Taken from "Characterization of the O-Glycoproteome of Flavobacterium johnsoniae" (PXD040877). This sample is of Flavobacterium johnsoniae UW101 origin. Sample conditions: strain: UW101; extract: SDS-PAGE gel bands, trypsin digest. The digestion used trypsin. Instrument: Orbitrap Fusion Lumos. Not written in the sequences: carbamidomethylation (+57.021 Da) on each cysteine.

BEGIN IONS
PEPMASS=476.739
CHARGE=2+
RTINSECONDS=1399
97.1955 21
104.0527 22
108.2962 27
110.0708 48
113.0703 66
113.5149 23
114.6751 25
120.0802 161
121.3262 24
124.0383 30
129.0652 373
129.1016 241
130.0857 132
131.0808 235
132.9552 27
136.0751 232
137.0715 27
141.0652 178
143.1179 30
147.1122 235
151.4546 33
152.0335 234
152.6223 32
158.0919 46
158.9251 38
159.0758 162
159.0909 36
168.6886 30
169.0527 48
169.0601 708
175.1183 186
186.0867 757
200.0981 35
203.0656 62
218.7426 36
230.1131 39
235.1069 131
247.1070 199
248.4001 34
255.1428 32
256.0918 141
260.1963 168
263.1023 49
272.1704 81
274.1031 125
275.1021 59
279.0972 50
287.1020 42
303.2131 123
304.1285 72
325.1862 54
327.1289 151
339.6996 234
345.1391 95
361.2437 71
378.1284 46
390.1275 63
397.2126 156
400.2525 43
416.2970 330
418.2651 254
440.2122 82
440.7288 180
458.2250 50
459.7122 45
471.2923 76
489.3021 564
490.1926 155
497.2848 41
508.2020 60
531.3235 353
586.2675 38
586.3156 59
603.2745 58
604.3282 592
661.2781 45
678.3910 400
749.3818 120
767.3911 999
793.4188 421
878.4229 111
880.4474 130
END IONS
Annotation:
147.1122	y1 +K
260.1963	y2 +I
361.2437	y3 +T
418.2651	y4 +G
489.3021	y5 +A
604.3282	y6 +D
767.3911	y7 +Y
186.0867	b2 +GQ
129.1016	y1-H2O
130.0857	y1-NH3
400.2525	y4-H2O
471.2923	y5-H2O
586.3156	y6-H2O
749.3818	y7-H2O
878.4229	y8-NH3
169.0601	b2-NH3
158.0919	a2
129.0652	internal AG
230.1131	internal AGT
279.0972	internal YD
345.1391	internal DAGT
136.0751	imm Y
Ranking:
- GQYDAGTIK (confidence 99%)
Modifications: none
Formula: C41H65N11O15
Calculated mass: 951.4662 Da
Bond coverage: 7 of 8
From protein: Glucose-6-phosphate 1-dehydrogenase (zwf, A5FAH4)
Residues: 295-303
Organism: Flavobacterium johnsoniae
Looks chimeric with: ASDFDIKR, 2+, precursor 476.25. Ions: b2 159.0758, y1 175.1183, b3 274.1031, y2 303.2131, y3 416.2970, y4 531.3235, y5 678.3910, y6 793.4188, y7 880.4474